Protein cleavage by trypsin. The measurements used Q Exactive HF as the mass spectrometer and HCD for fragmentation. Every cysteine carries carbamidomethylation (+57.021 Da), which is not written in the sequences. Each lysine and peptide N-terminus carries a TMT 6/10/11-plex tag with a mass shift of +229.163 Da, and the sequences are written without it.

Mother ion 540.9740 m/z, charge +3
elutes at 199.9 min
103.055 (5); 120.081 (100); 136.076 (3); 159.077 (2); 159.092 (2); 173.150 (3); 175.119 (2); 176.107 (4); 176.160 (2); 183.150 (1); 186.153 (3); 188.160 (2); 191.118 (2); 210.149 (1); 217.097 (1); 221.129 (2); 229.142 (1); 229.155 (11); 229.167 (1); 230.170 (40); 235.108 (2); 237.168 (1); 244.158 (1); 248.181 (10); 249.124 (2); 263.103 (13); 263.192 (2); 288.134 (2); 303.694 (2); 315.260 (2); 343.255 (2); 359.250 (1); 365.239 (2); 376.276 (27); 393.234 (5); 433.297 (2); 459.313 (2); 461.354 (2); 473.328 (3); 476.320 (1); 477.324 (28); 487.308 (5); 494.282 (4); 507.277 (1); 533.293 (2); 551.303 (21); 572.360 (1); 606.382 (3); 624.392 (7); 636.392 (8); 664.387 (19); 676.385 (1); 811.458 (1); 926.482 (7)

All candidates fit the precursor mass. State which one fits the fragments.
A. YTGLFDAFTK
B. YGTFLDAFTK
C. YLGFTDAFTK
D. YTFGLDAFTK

Candidate A.

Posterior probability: 99%
Fragment annotation: 120.081 (immonium F) | 136.076 (immonium Y) | 159.077 (TG internal) | 221.129 (FT-CO internal) | 230.170 (whole tag) | 235.108 (FD-CO internal) | 249.124 (FT internal) | 263.103 (FD internal) | 303.694 (y3-H2O^2) | 359.250 (y1-NH3) | 365.239 (a1) | 376.276 (y1) | 393.234 (b1) | 459.313 (y2-H2O) | 477.324 (y2) | 494.282 (b2) | 533.293 (b3-H2O) | 551.303 (b3) | 606.382 (y3-H2O) | 624.392 (y3) | 636.392 (a4) | 664.387 (b4) | 811.458 (b5) | 926.482 (b6)